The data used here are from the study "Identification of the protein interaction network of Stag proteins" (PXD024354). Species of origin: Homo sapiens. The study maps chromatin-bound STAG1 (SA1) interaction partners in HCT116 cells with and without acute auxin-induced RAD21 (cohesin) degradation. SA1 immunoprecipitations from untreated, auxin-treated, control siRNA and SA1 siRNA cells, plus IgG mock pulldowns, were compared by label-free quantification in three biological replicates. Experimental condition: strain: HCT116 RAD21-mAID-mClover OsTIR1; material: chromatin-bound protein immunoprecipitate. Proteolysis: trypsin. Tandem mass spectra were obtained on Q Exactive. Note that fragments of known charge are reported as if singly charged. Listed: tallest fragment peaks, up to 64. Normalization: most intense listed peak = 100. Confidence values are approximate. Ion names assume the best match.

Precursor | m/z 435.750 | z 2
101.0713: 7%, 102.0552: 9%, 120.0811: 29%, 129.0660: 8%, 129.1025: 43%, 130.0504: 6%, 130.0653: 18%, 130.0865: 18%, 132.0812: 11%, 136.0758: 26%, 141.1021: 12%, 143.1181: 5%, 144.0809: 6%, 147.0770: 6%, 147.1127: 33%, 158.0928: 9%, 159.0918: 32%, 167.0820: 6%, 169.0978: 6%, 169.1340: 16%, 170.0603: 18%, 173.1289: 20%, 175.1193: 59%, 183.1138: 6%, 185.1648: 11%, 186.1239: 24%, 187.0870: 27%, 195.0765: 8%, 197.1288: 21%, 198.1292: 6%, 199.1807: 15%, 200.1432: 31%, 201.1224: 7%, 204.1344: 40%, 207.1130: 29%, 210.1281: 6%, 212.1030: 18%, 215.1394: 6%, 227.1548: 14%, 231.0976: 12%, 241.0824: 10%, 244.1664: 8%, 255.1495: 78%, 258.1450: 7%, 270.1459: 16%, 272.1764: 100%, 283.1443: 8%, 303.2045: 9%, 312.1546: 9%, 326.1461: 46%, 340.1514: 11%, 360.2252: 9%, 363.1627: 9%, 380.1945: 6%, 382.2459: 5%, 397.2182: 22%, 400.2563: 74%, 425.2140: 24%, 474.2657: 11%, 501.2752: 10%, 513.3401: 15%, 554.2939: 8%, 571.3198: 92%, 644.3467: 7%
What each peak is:
  102.06 a(1)
  129.10 y(1)-H2O
  130.09 y(1)-NH3
  147.11 y(1)
  186.12 y(2)-H2O
  204.13 y(2)
  231.10 a(2)
  241.08 b(2)-H2O
  303.20 y(3)
  340.15 b(3)-H2O
  382.25 y(4)-H2O
  400.26 y(4)
  513.34 y(5)
Interpretation: EEVLPVGK
ID confidence: high
Modified residues: none
Backbone bonds with an ion: 5 of 7
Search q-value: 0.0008
Protein: Proliferation marker protein Ki-67 (MKI67, P46013)
Protein positions: 2010-2017
Measured neutral mass: 869.485 Da